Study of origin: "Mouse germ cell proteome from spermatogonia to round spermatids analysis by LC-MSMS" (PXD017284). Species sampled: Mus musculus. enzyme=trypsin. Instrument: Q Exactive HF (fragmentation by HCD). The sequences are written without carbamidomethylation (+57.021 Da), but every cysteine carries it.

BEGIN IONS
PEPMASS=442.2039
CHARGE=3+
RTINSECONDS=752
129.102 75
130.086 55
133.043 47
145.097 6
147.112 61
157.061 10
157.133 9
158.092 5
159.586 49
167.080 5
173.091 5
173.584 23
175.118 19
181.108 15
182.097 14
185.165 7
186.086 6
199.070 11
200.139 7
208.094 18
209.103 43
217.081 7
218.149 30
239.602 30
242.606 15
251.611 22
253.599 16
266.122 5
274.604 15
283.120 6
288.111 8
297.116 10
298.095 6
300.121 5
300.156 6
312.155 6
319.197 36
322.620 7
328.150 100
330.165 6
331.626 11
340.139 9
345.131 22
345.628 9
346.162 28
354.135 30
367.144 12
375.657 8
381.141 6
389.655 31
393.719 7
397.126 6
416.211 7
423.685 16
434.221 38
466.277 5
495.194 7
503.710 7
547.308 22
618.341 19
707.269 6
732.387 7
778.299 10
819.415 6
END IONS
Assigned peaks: y1 +K = 147.112 | y2 +A = 218.149 | y3 +T = 319.197 | y4 +D = 434.221 | y5 +L = 547.308 | y6 +A = 618.341 | y7 +N = 732.387 | y8 +S = 819.415 | b2 +HA = 209.103 | b3 +H = 346.162 | b3++ = 173.584 | b4++ +C = 253.599 | b5++ +S = 297.116 | b6 +N = 707.269 | b6++ = 354.135 | b7 +A = 778.299 | b7++ = 389.655 | b9++ +LD = 503.710 | y1-H2O = 129.102 | y1-NH3 = 130.086 | y2-H2O = 200.139 | y4-H2O = 416.211 | b3-H2O = 328.150 | b5-H2O++ = 288.111 | b6-H2O++ = 345.131 | b7-NH3++ = 381.141 | b9-NH3++ = 495.194 | a2 = 181.108 | int. TA-CO = 145.097 | int. NA-CO = 158.092 | int. TA = 173.091 | int. NA = 186.086 | int. DT-H2O = 199.070 | int. DT = 217.081 | int. HC = 298.095 | int. ALD = 300.156 | int. LDT-H2O = 312.155 | int. LDT = 330.165 | C(cam) immonium = 133.043
Best hit: HAHCSNALDTAK (prob. 0.99)
Mass error: -6.9 ppm; Explained intensity: 72%; Bonds covered: 10 of 11; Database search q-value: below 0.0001; Protein: Ligand dependent nuclear receptor corepressor (Lcor, A0A571BF12)